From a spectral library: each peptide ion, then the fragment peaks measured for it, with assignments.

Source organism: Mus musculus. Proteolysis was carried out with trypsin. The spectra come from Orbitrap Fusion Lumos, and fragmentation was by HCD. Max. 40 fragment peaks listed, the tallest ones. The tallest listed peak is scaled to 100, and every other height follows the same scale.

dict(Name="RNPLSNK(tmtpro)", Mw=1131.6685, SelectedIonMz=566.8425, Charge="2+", data=[(1006.556, 6), (1004.547, 3), (1002.544, 4), (977.560, 100), (977.449, 6), (976.555, 66), (976.443, 3), (975.550, 53), (974.549, 45), (972.539, 62), (960.535, 27), (959.528, 11), (957.524, 12), (955.516, 8), (903.514, 17), (862.533, 16, "y5"), (765.477, 4, "y4"), (700.375, 26), (683.346, 10), (682.364, 8, "b6"), (652.396, 16, "y3"), (558.329, 40, "p-NH3++"), (557.839, 7, "p-H2O++"), (451.320, 8, "y1"), (431.769, 6, "y5++"), (388.288, 7), (305.215, 8, "intact tag"), (271.152, 17, "b2"), (254.125, 15, "b2-NH3"), (243.156, 4, "a2"), (230.170, 16), (226.130, 11), (210.026, 7), (183.149, 3), (178.263, 18), (175.119, 4), (174.135, 3), (157.109, 11), (112.087, 4, "imm(R-NH3)"), (110.071, 4)])
Match confidence: high

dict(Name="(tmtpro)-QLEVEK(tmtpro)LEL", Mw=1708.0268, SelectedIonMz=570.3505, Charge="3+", data=[(935.576, 7, "y5"), (920.540, 6), (903.512, 9, "b5"), (806.531, 9, "y4"), (804.476, 8, "int. EK(tmtpro)LE"), (774.467, 22, "b4"), (724.952, 13, "b7++"), (710.957, 6), (675.398, 100, "b3"), (668.411, 100, "b6++"), (667.913, 6), (661.421, 15, "int. VEK(tmtpro)"), (659.405, 4, "b6-H2O++"), (654.413, 19), (647.404, 4, "a3"), (590.348, 9), (562.353, 23, "int. EK(tmtpro)"), (546.393, 4, "int. K(tmtpro)L"), (546.357, 54, "b2"), (544.342, 5, "int. EK(tmtpro)-H2O"), (518.362, 4, "a2"), (461.305, 5), (433.273, 62, "b1"), (405.314, 5), (388.288, 51), (387.737, 4), (338.204, 10), (331.213, 6), (305.215, 36, "intact tag"), (261.145, 4, "y2"), (243.134, 47, "y2-H2O"), (230.171, 5), (229.118, 9, "int. EV"), (217.140, 4), (215.139, 12), (201.124, 5, "int. EV-CO"), (197.129, 12), (183.113, 6), (178.259, 13), (102.055, 23, "imm(E)")])
Match confidence: very high

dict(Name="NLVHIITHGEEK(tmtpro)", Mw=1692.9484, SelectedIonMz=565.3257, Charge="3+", data=[(1117.619, 11, "y7"), (1004.535, 21, "y6"), (973.555, 9), (972.547, 9), (903.485, 19, "y5"), (766.427, 67, "y4"), (733.921, 10, "y10++"), (712.384, 6), (709.406, 14, "y3"), (684.385, 33, "y9++"), (615.854, 26, "y8++"), (580.363, 30, "y2"), (577.347, 11, "b5"), (559.312, 16, "y7++"), (502.770, 16, "y6++"), (464.263, 14, "b4"), (456.592, 27, "y9+++"), (452.247, 27, "y5++"), (451.320, 33, "y1"), (447.272, 7), (418.299, 7), (364.235, 7, "int. HII"), (350.219, 20, "int. LVH"), (346.223, 12), (327.203, 17, "b3"), (305.215, 10, "intact tag"), (251.150, 22, "int. HI"), (237.135, 25, "int. VH"), (230.170, 12), (228.134, 42, "b2"), (223.155, 25, "int. HI-CO"), (220.108, 7), (211.043, 8), (200.139, 100, "a2"), (183.113, 11), (178.260, 30), (178.053, 8), (166.061, 7), (155.118, 10), (110.071, 60, "imm(H)")])
Match confidence: very high